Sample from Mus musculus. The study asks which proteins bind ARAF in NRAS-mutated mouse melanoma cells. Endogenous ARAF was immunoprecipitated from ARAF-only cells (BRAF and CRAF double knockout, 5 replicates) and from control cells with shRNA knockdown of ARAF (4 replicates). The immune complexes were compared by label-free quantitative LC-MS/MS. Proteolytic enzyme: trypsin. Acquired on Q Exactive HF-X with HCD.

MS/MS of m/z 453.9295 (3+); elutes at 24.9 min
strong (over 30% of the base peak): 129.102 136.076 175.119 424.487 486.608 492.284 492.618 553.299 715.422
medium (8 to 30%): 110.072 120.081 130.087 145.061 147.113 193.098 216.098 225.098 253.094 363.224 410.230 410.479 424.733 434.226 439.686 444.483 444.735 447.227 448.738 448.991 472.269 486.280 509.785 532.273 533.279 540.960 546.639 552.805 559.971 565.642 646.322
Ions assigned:
y1-H2O	129.102
y6	715.422
F immonium	120.081
y1	147.113
y1-NH3	130.087
b5	532.273
b2	216.098
Possible sequences:
1) SQTSKLPPRFAK (prob. 0.90)
Precursor mass error: -0.3 ppm | Cleavages seen: 4 of 11 | Source protein: Protein PRRC2C (Prrc2c, Q3TLH4) | Protein positions: 1693-1704 | Observed mass: 1358.767 Da